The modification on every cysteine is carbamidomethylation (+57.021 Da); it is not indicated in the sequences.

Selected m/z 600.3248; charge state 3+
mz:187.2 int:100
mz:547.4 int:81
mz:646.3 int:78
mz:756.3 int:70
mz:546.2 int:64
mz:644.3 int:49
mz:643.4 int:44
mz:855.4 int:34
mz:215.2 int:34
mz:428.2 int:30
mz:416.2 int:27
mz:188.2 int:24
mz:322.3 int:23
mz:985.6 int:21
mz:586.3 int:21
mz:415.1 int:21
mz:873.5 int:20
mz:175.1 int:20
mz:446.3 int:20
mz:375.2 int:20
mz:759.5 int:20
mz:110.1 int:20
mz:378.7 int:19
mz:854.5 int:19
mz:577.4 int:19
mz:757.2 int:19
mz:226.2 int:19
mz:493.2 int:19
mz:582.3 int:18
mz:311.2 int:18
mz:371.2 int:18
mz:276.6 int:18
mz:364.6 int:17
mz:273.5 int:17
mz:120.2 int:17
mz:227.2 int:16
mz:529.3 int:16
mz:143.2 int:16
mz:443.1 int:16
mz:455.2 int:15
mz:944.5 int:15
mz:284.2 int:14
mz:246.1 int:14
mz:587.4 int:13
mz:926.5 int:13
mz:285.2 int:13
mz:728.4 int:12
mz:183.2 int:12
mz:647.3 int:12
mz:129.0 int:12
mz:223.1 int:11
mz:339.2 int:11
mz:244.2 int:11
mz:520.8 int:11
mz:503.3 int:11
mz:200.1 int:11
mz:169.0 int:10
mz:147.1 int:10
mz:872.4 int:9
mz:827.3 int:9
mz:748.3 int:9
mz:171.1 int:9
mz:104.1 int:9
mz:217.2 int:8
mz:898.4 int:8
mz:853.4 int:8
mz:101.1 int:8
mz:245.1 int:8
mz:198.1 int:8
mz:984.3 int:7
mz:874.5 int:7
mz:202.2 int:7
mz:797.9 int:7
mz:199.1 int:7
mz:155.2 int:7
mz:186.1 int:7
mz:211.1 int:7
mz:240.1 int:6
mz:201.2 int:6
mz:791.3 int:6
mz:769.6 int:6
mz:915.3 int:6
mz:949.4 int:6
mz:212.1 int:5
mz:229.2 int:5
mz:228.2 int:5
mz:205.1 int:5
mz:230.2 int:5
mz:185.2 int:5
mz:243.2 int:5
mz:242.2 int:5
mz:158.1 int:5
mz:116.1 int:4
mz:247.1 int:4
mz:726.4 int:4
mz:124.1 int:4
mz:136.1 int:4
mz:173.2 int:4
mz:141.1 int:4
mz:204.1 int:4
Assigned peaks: y1+ +R 175.1 | y3+ +SL 375.2 | y4+ +A 446.3 | y5+ +T 547.4 | y6+ +V 646.3 | y7+ +L 759.5 | y8+ +N 873.5 | y9+ +A 944.5 | b4+ 546.2 | b5+ +P 643.4 | b5++ 322.3 | b6+ +L 756.3 | b6++ 378.7 | b7+ +V 855.4 | b8+ +A 926.5 | b9++ +N 520.8 | b10++ +L 577.4 | y1-NH3+ 158.1 | y5-H2O+ 529.3 | a2+ 244.2 | a6+ 728.4 | y6+ M+1 647.3 | b6+ M+1 757.2 | y8+ M+1 874.5
Peptide call: RDNCPLVANLVTASLR (99%)
PTMs: only the fixed ones | Formula: C75H131N25O24S | Calculated monoisotopic mass: 1797.9520 Da | Error: +0.3 ppm | Bonds covered: 11 of 15 | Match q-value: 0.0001 | Stretches of unproven order: R1-C4, S14-L15

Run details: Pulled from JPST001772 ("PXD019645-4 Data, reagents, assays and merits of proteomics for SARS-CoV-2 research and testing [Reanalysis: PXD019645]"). Digestion of the proteins employed trypsin. The peptides were measured on Orbitrap Fusion Lumos. Fragment m/z values are accurate only to about 0.5.